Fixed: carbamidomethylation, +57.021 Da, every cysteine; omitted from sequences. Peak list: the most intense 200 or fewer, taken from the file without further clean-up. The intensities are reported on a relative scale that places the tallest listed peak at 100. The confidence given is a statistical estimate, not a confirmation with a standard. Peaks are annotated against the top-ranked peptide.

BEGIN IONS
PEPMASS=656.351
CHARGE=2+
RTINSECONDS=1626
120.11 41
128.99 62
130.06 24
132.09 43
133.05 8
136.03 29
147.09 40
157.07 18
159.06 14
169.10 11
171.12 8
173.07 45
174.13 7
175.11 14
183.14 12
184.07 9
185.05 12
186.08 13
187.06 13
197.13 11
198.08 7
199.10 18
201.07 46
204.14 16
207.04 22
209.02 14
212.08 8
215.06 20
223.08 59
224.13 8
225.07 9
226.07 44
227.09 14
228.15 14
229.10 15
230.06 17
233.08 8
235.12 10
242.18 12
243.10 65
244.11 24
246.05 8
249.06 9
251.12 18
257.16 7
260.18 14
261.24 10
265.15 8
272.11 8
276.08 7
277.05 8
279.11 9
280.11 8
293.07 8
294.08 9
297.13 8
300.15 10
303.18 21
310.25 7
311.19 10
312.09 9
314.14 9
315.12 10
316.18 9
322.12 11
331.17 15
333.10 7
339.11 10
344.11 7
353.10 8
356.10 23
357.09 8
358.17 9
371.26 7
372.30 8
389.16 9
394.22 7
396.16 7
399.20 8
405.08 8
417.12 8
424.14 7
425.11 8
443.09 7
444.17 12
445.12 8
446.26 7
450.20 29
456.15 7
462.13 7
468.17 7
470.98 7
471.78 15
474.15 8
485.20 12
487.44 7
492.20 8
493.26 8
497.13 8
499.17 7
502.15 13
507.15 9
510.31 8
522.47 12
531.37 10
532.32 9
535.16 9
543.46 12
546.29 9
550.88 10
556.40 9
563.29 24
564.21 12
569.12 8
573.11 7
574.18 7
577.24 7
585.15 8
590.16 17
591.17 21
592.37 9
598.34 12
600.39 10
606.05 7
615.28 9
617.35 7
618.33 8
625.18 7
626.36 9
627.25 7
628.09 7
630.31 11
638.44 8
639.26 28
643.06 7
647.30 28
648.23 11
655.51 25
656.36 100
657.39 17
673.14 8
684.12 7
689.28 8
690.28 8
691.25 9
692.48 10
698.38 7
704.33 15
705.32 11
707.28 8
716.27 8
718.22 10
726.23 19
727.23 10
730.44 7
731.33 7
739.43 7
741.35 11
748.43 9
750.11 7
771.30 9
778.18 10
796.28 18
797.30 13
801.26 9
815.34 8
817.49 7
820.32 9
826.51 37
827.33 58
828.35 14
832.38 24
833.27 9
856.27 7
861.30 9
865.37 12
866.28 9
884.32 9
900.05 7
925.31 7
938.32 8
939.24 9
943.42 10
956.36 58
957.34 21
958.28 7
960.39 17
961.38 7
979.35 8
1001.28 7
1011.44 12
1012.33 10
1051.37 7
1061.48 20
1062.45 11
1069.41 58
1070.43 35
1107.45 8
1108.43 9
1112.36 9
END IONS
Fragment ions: 147.09 -> y1, 246.05 -> y2, 303.18 -> y3, 450.20 -> y4, 563.29 -> y5, 726.23 -> y6, 827.33 -> y7, 956.36 -> y8, 1069.41 -> y9, 243.10 -> b2, 356.10 -> b3, 485.20 -> b4, 128.99 -> y1-H2O, 225.07 -> b2-H2O, 226.07 -> b2-NH3, 339.11 -> b3-NH3, 468.17 -> b4-NH3, 215.06 -> a2, 647.30 -> parent-H2O++, 120.11 -> immonium F, 136.03 -> immonium Y, 357.09 -> b3 13C, 564.21 -> y5 13C, 727.23 -> y6 13C, 828.35 -> y7 13C, 957.34 -> y8 13C, 1070.43 -> y9 13C
Putative IDs:
* NQLETYLFGVK, high, 99%
Molecular formula: C61H94N14O18 | Matched intensity: 27% | Cleavages seen: 9 of 10 | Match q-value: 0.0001 | Residues the ladder does not order: N1-Q2

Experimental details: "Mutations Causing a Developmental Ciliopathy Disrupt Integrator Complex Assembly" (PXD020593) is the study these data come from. Species in the dataset: Drosophila melanogaster and Homo sapiens. Experimental condition: strain: S2. The digest was prepared with trypsin. Acquisition instrument: Orbitrap Fusion. Expect fragment mass errors of up to 0.5 m/z.